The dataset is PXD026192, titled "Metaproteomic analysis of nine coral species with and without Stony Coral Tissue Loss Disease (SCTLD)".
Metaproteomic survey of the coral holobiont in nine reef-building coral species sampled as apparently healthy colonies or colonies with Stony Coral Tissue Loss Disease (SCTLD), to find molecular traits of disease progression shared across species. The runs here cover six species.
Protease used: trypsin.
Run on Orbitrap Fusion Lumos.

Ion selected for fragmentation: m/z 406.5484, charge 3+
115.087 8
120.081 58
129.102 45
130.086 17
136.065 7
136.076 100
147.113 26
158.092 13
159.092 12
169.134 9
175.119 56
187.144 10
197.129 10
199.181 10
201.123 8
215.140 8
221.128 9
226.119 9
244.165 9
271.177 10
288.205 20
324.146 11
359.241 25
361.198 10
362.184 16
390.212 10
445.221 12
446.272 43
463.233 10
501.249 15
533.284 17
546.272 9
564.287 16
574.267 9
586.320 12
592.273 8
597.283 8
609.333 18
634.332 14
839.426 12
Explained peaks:
m/z 175.119: y1 +R
m/z 288.205: y2 +L
m/z 359.241: y3 +A
m/z 446.272: y4 +S
m/z 609.333: y5 +Y
m/z 839.426: y7 +TE
m/z 158.092: y1-NH3
m/z 271.177: y2-NH3
m/z 361.198: b3-H2O
m/z 362.184: b3-NH3
m/z 463.233: b4-NH3
m/z 592.273: b5-NH3
m/z 136.076: Y immonium
Top hit: QIHTEYSALR
Est. probability: 99%
Other contenders: none
Modifications: none
Formula: C53H84N16O17
Theoretical neutral mass: 1216.6200 Da
Precursor error: +2.7 ppm
Bond coverage: 6 of 9
Measured neutral mass: 1216.623 Da
Residues whose order the peaks leave open: Q1-H3, T4-E5